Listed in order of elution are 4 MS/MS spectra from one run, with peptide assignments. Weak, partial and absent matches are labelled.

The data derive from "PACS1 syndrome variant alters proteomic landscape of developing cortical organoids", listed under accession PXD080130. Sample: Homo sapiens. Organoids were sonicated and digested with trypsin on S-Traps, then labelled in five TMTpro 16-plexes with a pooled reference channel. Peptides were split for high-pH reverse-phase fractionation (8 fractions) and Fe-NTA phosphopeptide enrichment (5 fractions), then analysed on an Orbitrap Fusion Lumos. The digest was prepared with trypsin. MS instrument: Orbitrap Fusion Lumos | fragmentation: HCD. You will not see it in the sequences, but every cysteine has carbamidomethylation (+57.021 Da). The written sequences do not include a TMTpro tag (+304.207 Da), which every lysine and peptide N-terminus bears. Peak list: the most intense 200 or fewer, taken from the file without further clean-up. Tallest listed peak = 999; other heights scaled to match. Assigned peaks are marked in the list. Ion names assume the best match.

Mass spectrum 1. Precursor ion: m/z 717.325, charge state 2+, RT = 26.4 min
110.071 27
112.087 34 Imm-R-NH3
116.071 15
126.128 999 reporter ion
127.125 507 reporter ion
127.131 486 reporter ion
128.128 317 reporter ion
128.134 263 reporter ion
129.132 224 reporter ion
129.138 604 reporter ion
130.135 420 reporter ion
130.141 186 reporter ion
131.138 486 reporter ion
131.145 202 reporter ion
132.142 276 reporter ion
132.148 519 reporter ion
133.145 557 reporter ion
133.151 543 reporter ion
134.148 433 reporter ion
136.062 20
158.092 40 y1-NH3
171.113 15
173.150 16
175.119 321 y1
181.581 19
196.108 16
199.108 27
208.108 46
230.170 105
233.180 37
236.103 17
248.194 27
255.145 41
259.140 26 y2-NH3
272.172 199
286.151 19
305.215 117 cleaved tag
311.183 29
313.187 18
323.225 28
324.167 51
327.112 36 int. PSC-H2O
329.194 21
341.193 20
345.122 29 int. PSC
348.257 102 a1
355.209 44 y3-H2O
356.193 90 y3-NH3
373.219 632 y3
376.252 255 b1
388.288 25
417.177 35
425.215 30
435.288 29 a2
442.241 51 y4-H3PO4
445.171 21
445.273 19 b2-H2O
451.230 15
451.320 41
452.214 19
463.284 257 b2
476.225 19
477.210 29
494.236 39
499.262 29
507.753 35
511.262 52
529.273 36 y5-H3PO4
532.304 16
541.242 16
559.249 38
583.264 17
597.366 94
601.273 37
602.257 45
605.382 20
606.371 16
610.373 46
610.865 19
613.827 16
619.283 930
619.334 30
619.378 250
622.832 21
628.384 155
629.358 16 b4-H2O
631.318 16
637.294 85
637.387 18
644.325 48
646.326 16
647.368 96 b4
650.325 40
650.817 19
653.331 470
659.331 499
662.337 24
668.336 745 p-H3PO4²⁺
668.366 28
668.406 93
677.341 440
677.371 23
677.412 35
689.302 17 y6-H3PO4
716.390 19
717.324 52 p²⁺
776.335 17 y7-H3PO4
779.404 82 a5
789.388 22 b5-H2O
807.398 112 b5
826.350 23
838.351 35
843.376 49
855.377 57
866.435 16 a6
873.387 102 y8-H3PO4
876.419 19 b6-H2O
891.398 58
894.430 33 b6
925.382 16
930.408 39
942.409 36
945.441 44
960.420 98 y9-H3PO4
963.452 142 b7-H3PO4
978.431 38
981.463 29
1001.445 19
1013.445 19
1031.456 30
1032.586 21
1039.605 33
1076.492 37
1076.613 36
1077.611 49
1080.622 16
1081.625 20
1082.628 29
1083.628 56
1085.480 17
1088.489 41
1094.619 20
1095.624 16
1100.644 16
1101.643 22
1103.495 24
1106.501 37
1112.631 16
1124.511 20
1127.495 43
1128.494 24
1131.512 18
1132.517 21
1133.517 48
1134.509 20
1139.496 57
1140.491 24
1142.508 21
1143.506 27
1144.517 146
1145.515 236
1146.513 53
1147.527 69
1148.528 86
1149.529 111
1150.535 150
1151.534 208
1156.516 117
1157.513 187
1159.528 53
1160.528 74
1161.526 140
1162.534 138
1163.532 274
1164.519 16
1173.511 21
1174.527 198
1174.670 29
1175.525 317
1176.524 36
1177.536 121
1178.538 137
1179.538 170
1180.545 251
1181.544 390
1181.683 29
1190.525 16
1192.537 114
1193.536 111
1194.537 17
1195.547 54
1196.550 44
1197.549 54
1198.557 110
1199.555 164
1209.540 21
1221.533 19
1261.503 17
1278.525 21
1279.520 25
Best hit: ASPSCSS[+79.9663]PTR - 99%

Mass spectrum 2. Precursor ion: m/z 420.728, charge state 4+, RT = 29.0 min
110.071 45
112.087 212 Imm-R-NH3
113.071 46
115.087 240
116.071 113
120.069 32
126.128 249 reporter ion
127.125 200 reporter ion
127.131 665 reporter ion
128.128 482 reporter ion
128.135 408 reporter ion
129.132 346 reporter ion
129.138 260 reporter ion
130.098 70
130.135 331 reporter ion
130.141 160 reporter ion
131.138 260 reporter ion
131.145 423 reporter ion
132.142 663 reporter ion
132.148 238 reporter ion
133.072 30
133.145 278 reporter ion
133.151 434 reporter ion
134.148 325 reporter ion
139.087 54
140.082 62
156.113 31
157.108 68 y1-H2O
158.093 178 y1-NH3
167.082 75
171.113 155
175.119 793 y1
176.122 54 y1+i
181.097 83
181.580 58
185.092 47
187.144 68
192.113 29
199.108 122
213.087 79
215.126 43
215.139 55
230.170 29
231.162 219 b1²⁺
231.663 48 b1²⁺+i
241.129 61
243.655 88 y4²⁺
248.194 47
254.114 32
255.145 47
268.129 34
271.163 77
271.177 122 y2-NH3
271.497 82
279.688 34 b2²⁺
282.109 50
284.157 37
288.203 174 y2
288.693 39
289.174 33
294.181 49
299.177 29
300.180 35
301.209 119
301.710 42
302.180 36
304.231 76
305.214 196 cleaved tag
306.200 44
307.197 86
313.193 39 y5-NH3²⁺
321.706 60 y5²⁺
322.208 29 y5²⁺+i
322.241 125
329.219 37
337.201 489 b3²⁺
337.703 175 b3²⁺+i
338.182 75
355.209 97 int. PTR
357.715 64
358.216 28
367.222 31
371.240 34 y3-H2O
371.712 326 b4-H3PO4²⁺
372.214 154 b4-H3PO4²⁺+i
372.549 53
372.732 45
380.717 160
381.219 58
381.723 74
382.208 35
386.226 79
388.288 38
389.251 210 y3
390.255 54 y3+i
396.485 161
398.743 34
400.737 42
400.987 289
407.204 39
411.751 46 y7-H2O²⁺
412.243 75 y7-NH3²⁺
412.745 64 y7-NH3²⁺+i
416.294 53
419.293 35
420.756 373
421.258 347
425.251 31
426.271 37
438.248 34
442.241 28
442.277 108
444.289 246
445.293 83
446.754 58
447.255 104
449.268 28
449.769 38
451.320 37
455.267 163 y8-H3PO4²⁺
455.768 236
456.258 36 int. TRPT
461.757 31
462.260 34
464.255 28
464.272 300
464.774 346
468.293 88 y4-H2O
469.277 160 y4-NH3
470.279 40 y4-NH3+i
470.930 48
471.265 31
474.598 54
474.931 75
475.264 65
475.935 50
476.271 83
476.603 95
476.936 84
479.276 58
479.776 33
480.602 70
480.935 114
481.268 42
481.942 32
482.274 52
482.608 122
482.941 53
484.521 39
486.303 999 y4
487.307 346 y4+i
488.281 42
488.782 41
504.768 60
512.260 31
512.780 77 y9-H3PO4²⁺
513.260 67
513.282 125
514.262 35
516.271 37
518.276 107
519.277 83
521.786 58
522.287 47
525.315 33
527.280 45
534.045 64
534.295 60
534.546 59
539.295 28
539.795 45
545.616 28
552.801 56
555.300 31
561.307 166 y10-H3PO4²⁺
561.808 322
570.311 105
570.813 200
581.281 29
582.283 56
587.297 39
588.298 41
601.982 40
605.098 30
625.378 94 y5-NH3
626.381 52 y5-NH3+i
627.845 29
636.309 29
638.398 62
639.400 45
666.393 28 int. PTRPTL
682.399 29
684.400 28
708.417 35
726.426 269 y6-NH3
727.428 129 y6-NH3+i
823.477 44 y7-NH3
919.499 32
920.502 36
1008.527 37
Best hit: RPDS[+79.9663]PTRPTLR - 95%

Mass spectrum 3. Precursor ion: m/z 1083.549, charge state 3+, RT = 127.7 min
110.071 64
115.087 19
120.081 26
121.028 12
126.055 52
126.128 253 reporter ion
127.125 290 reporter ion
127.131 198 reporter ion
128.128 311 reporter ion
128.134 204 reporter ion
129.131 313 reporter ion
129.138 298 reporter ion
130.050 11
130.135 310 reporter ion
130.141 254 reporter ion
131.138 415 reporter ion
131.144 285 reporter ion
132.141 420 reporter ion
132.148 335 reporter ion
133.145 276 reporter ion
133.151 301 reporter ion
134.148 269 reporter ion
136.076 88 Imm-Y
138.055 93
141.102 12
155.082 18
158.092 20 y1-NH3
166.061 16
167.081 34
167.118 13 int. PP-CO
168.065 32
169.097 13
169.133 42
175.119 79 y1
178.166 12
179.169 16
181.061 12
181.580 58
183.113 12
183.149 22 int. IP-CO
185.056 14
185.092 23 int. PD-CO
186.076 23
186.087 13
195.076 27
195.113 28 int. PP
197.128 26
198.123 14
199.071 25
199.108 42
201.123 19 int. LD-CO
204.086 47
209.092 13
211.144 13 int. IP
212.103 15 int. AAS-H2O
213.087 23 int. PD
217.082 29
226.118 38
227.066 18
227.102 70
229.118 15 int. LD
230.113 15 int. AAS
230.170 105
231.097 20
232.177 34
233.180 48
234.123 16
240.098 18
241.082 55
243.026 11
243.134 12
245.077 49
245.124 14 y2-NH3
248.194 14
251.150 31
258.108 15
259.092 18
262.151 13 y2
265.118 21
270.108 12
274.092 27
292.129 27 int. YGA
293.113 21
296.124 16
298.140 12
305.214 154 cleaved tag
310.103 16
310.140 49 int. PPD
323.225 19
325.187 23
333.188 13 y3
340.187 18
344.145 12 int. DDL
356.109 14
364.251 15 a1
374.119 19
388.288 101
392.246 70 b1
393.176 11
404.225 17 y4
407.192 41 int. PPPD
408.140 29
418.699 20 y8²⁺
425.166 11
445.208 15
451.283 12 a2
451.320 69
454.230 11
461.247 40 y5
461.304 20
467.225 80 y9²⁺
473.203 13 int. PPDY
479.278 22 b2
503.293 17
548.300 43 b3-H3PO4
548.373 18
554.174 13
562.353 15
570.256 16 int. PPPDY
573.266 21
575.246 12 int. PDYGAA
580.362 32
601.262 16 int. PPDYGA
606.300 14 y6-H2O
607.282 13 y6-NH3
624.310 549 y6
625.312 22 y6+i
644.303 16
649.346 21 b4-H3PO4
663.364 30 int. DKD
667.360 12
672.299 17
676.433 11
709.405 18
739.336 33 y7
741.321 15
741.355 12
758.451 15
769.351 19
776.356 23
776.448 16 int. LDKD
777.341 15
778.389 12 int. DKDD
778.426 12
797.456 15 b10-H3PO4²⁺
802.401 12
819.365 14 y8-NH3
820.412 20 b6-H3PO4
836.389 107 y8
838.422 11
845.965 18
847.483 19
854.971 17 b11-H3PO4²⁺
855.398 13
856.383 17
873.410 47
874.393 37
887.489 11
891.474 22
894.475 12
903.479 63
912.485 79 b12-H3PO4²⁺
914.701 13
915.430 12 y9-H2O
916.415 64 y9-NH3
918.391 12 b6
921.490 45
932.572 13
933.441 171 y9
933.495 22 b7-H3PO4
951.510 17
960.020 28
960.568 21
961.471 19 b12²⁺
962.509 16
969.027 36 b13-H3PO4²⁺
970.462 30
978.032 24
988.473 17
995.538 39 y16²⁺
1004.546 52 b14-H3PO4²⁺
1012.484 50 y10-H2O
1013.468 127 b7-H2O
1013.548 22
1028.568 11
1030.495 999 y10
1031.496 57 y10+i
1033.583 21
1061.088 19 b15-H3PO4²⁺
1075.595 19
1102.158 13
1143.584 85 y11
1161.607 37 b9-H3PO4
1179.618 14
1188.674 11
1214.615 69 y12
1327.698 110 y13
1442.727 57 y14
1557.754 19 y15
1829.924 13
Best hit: SSS[+79.9663]TGNLLDKDDLAIPPPDYGAASR - 80%; or SSST[+79.9663]GNLLDKDDLAIPPPDYGAASR - 15%

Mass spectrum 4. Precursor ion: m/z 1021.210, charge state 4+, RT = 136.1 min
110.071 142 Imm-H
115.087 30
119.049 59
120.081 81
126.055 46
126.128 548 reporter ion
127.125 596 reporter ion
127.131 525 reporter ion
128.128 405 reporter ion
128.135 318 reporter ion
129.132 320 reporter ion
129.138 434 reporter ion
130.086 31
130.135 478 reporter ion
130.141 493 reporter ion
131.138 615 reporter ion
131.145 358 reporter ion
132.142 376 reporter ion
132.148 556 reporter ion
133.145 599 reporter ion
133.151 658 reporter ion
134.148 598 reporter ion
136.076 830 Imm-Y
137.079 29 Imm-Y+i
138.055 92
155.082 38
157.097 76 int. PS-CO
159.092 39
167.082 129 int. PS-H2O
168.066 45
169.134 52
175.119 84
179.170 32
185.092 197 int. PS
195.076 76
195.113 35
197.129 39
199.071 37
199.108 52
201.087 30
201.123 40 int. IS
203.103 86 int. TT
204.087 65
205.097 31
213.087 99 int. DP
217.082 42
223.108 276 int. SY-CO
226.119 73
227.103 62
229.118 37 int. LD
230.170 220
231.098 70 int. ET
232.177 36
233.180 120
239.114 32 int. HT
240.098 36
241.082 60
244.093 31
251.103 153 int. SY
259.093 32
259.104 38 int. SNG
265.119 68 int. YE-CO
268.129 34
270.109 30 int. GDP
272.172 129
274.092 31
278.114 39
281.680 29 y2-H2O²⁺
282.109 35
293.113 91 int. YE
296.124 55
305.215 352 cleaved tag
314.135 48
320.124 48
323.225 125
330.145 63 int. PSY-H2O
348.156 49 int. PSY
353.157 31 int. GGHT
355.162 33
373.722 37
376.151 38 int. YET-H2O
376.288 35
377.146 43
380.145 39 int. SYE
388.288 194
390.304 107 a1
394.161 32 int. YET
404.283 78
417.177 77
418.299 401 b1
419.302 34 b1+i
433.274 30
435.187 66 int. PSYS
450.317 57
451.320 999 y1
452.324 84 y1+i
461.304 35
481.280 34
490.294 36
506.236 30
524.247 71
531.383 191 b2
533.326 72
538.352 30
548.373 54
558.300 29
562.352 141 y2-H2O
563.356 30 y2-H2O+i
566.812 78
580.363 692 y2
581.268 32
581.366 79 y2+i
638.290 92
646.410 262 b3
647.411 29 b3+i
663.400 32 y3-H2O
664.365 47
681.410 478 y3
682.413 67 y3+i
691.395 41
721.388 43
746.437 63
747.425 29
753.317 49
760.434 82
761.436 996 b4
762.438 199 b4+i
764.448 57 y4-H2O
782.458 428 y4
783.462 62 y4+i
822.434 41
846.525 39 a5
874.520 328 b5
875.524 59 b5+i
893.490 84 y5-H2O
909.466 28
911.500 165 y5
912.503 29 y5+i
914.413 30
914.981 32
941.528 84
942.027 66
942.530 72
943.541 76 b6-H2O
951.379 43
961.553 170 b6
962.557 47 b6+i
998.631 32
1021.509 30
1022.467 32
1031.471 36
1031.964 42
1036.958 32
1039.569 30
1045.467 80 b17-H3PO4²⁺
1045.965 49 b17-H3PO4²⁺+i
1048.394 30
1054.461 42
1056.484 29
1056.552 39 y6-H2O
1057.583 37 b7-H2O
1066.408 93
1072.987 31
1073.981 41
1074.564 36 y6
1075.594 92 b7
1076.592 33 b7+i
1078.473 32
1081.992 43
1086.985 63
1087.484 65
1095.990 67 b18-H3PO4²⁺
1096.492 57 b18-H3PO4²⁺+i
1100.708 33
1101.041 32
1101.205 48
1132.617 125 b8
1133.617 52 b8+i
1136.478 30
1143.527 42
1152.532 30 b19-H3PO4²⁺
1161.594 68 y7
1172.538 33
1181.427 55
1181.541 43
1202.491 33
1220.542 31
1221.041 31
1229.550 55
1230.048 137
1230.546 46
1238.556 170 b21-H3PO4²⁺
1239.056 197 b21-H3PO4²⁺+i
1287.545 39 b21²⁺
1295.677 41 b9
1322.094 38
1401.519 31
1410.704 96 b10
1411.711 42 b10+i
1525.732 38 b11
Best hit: LLDDISNGYDDS[+79.9663]EDGGHTLGDPSYSYETTEK - 85%; or LLDDISNGYDDSEDGGHT[+79.9663]LGDPSYSYETTEK - 10%